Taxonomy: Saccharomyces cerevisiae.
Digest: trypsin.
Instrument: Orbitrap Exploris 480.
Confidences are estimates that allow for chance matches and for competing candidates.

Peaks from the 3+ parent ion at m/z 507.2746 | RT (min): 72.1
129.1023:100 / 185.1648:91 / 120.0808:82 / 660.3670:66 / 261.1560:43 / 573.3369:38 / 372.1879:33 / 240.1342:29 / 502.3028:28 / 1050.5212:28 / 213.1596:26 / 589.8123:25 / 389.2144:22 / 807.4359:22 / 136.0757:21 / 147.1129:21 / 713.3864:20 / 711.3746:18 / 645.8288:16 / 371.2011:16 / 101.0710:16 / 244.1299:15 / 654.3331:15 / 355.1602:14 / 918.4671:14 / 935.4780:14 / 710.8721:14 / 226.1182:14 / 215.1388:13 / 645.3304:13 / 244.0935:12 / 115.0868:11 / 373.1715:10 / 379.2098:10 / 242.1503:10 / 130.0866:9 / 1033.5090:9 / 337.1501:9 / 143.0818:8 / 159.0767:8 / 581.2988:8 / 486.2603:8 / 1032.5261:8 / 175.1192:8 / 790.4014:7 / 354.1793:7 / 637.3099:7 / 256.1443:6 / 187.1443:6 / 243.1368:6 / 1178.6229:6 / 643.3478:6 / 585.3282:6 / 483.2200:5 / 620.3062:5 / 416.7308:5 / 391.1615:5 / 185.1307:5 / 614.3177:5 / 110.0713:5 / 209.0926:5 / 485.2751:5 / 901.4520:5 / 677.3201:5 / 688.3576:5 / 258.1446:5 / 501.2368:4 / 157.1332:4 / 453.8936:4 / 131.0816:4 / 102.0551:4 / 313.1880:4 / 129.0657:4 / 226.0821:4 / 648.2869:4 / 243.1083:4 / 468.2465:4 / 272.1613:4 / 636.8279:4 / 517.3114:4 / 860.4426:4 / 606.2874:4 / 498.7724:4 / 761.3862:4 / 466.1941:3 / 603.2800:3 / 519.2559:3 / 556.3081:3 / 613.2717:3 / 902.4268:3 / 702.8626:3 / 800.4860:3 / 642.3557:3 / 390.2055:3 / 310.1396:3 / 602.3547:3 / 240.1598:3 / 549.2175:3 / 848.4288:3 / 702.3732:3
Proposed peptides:
1) VLEKDQFSALQNK (confidence 99%)
PTMs: none; Monoisotopic mass: 1518.8042 Da; Precursor error: -1.5 ppm; Matched intensity: 75%; Cleavages seen: 12 of 12; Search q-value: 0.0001; Protein: Uncharacterized mitochondrial outer membrane protein YPR098C (YPR098C, Q06089); Location: 34-46; Observed mass: 1518.802 Da; Order not fixed by the main ion series: none
Annotation: 101.0710 is immonium Q | 102.0551 is immonium E | 120.0808 is immonium F | 129.1023 is y1-H2O | 130.0866 is y1-NH3 | 131.0816 is y2(2+) | 147.1129 is y1 | 159.0767 is int. SA | 185.1648 is a2 | 213.1596 is b2 | 240.1342 is int. EK-H2O | 242.1503 is int. LQ | 243.1083 is int. QN | 243.1368 is y4-NH3(2+) | 244.0935 is int. DQ | 244.1299 is y2-NH3 | 258.1446 is int. EK | 261.1560 is y2 | 272.1613 is int. SAL | 313.1880 is int. ALQ | 355.1602 is int. EKD-H2O | 371.2011 is y3-H2O | 372.1879 is y3-NH3 | 373.1715 is int. EKD | 389.2144 is y3 | 391.1615 is int. DQF | 468.2465 is y8(2+) | 485.2751 is y4-NH3 | 502.3028 is y4 | 519.2559 is int. KDQF | 556.3081 is y5-NH3 | 573.3369 is y5 | 581.2988 is y10-NH3(2+) | 585.3282 is b5 | 589.8123 is y10(2+) | 642.3557 is y6-H2O | 645.3304 is y11-H2O(2+) | 645.8288 is y11-H2O(2+) M+1 | 654.3331 is y11(2+) | 660.3670 is y6 | 710.8721 is y12(2+) | 711.3746 is y12(2+) M+1 | 713.3864 is b6 | 807.4359 is y7 | 918.4671 is y8-NH3 | 1050.5212 is y9 | 1178.6229 is y10